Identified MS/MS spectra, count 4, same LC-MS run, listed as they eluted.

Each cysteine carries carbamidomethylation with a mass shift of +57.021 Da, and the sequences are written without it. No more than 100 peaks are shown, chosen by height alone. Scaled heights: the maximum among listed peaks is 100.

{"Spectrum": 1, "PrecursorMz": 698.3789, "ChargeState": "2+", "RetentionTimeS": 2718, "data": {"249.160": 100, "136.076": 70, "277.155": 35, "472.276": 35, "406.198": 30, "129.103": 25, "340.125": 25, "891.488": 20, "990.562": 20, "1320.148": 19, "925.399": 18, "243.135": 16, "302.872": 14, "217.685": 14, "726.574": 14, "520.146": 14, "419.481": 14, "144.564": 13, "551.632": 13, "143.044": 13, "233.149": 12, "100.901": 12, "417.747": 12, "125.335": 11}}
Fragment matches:
129.103	y1-H2O
136.076	imm Y
243.135	internal-LE
249.160	a2
277.155	b2
406.198	b3
472.276	y4
891.488	y7
990.562	y8
Proposed peptides:
1. YLEVQYKPEVK	90%
Chemical formula: C66H102N14O19
Theoretical neutral mass: 1394.7446 Da
Order not fixed by the main ion series: Y1-L2, Q5-K7, P8-K11

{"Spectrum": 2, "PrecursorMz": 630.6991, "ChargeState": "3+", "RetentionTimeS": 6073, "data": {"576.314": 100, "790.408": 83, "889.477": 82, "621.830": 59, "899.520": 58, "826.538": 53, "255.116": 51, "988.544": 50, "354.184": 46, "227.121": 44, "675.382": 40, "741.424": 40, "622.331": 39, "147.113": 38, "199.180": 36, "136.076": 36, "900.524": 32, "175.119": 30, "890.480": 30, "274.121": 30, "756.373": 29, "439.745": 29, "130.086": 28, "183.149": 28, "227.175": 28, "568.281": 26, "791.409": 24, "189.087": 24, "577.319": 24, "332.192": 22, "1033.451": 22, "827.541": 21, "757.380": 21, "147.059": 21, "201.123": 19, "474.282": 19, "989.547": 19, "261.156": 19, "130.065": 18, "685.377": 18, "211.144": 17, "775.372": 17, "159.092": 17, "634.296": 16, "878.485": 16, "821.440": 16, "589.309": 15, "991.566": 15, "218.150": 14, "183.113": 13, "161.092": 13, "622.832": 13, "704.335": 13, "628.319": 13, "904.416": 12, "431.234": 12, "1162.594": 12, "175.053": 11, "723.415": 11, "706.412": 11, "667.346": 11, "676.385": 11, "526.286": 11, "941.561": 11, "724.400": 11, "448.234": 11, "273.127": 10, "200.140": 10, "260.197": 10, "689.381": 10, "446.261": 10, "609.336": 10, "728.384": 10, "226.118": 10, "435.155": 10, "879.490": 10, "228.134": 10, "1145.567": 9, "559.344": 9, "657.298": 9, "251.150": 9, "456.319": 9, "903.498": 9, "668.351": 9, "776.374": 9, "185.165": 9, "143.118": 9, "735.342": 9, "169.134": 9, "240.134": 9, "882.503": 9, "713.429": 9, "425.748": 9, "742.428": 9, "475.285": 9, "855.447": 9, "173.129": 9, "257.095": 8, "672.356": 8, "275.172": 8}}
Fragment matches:
130.086	y1-NH3
147.113	y1
261.156	y2
431.234	b9-NH3^2+
439.745	b9^2+
672.356	y6-NH3
689.381	y6
713.429	a8
723.415	b8-H2O
724.400	b8-NH3
741.424	b8
742.428	b8 13C
878.485	b9
879.490	b9 13C
899.520	y8
900.524	y8 13C
991.566	b10
Proposed peptides:
1. KTGGLGNIHIPLLSDLNK	90%
Chemical formula: C84H144N24O25
Theoretical neutral mass: 1889.0734 Da
Order not fixed by the main ion series: K1-I8, P11-L12, L13-L16
Another precursor seems to contribute: LNEHYVNTTDFLDAIK, charge 3, m/z 631.65; its peaks: b2 228.134, y2 260.197, y4 446.261, y5 559.344, b5 657.298, y6 706.412, y7 821.440

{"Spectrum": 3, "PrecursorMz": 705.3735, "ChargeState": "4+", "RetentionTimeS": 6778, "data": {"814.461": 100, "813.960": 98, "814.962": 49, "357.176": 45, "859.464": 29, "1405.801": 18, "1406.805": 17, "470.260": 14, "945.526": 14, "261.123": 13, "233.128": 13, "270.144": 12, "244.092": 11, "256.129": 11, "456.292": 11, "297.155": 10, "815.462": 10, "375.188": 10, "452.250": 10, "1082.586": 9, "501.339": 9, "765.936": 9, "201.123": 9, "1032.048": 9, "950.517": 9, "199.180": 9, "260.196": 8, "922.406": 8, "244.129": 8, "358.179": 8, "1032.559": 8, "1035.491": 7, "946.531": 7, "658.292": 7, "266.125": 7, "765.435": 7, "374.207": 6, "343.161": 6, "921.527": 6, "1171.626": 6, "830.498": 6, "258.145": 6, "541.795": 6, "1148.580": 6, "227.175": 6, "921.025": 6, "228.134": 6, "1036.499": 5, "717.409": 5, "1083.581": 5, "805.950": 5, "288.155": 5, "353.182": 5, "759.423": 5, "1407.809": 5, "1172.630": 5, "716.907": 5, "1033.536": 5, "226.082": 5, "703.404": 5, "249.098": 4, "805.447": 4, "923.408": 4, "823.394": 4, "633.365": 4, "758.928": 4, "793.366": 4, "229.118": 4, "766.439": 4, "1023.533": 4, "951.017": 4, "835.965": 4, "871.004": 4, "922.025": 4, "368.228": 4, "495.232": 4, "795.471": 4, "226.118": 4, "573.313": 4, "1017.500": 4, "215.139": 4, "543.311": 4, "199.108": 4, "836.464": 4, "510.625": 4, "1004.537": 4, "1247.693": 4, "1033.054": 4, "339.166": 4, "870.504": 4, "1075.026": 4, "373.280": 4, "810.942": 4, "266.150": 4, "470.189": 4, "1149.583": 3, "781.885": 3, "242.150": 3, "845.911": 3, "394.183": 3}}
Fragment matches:
258.145	b3
260.196	y2
297.155	b4-H2O
373.280	y3
501.339	y4
541.795	y9^2+
703.404	y12^2+
758.928	y13-NH3^2+
759.423	y13-NH3^2+ 13C
830.498	y7
835.965	y14^2+
836.464	y14^2+ 13C
945.526	y8
946.531	y8 13C
950.517	y16^2+
951.017	y16^2+ 13C
1023.533	y17-NH3^2+
1032.048	y17^2+
1082.586	y9
1083.581	y9 13C
1405.801	y12
1406.805	y12 13C
1407.809	y12 13C2
Proposed peptides:
1. GLSGVENVYTQHQPLLHDTLDQLIK	99%
Chemical formula: C125H200N34O40
Theoretical neutral mass: 2817.4661 Da
Order not fixed by the main ion series: G1-S3, G4-V8, T10-Q11, H12-Q13, P14-L16, T19-D21, I24-K25

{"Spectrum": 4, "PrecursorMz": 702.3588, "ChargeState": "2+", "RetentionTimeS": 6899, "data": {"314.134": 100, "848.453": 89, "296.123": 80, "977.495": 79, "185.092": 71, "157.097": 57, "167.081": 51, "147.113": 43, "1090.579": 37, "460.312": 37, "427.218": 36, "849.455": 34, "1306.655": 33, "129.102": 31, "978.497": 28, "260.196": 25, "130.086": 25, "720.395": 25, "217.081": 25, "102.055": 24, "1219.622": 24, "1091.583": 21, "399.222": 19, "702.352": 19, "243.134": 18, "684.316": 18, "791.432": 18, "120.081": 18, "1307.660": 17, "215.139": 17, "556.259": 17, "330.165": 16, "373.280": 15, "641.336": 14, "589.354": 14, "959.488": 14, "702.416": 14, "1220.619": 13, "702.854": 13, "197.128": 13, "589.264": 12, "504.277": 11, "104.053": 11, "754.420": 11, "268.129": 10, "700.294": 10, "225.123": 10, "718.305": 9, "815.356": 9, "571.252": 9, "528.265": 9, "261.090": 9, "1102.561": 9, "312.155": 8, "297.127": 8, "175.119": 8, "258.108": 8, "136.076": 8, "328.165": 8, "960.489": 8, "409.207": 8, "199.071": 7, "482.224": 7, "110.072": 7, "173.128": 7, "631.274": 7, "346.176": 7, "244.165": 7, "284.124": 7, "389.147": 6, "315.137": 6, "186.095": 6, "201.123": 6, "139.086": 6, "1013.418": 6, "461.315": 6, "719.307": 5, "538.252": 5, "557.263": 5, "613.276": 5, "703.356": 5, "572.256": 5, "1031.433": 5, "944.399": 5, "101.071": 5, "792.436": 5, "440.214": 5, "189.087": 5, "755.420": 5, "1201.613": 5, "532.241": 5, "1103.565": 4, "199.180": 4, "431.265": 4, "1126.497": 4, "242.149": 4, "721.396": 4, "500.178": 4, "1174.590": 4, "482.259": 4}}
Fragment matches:
102.055	imm E
104.053	imm M
129.102	y1-H2O
130.086	y1-NH3
147.113	y1
157.097	a2
167.081	b2-H2O
173.128	internal-SL-CO
185.092	b2
186.095	b2 13C
189.087	internal-SE-CO
199.071	internal-SE-H2O
201.123	internal-SL
215.139	internal-EL-CO
217.081	internal-SE
225.123	internal-EL-H2O
243.134	internal-EL
258.108	internal-EGA
260.196	y2
261.090	internal-ME
296.123	b3-H2O
297.127	b3-H2O 13C
312.155	internal-SEL-H2O
314.134	b3
315.137	b3 13C
330.165	internal-SEL
373.280	y3
389.147	internal-EGAM
399.222	a4
409.207	b4-H2O
427.218	b4
460.312	y4
461.315	y4 13C
528.265	a5
538.252	b5-H2O
556.259	b5
557.263	b5 13C
589.354	y5
613.276	b6
684.316	b7
702.352	prec^2+
702.854	prec^2+ 13C
703.356	prec^2+ 13C2
720.395	y6
721.396	y6 13C
791.432	y7
792.436	y7 13C
815.356	b8
848.453	y8
849.455	y8 13C
944.399	b9
959.488	y9-H2O
960.489	y9-H2O 13C
977.495	y9
978.497	y9 13C
1013.418	b10-H2O
1031.433	b10
1090.579	y10
1091.583	y10 13C
1126.497	b11-H2O
1201.613	y11-H2O
1219.622	y11
1220.619	y11 13C
1306.655	y12
1307.660	y12 13C
Proposed peptides:
1. PSELEGAMESLIK	99%
Chemical formula: C60H102N14O22S
Theoretical neutral mass: 1402.7014 Da
Order not fixed by the main ion series: none

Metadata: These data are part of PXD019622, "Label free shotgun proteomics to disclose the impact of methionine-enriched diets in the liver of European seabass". The sample derives from Dicentrarchus labrax. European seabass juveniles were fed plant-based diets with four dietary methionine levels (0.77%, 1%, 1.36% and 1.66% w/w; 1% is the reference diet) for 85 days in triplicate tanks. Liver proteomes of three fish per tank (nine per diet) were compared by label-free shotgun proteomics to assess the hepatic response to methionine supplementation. Sample details: material: liver; time: 85 days of feeding. Digestion: trypsin. The data come from Q Exactive.